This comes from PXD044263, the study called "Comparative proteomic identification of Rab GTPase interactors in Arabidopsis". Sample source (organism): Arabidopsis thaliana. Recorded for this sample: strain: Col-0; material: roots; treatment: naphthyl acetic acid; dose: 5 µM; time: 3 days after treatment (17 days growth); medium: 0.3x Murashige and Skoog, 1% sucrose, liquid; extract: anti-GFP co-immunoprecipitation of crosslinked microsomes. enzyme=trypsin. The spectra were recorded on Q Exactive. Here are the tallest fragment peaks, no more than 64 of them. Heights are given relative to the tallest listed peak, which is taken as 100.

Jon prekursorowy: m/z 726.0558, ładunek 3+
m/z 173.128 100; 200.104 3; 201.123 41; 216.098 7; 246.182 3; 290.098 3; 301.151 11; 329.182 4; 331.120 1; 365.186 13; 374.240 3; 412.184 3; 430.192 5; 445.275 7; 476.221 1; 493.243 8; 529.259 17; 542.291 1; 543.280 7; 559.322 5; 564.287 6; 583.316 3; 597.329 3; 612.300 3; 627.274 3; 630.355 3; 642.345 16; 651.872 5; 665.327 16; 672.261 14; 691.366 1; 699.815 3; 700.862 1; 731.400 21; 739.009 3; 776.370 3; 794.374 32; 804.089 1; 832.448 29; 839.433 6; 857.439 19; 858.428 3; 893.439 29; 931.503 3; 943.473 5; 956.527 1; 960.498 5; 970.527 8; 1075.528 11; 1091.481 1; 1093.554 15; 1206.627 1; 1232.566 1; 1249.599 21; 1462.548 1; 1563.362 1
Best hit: VGSDAVLSQIISLVETAQMSK
Conf.: 99%
Alternative assignments: -
Mods: none
Formula: C93H162N24O33S
Calculated mass: 2175.1457 Da
Precursor mass error: -0.1 ppm
Explained intensity: 41%
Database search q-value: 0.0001
Residues whose order the peaks leave open: V1-A5, S8-Q9, S12-L13, M19-K21
Peak annotations: 301.151: TAQ internal, 329.182: LSQ internal, 365.186: y3, 412.184: b5-H2O, 430.192: b5, 476.221: y4-NH3, 493.243: y4, 529.259: b6, 564.287: y5, 642.345: b7, 665.327: y6, 776.370: y7-H2O, 794.374: y7, 839.433: b9-H2O, 857.439: b9, 893.439: y8, 970.527: b10, 1075.528: y10-H2O, 1093.554: y10, 1206.627: y11
Probable co-eluting peptide: SISSDQTTANANIK/2 at m/z 725.36, with 201.123: b2, 374.240: y3, 445.275: y4, 559.322: y5, 630.355: y6, 731.400: y7, 832.448: y8, 1249.599: y12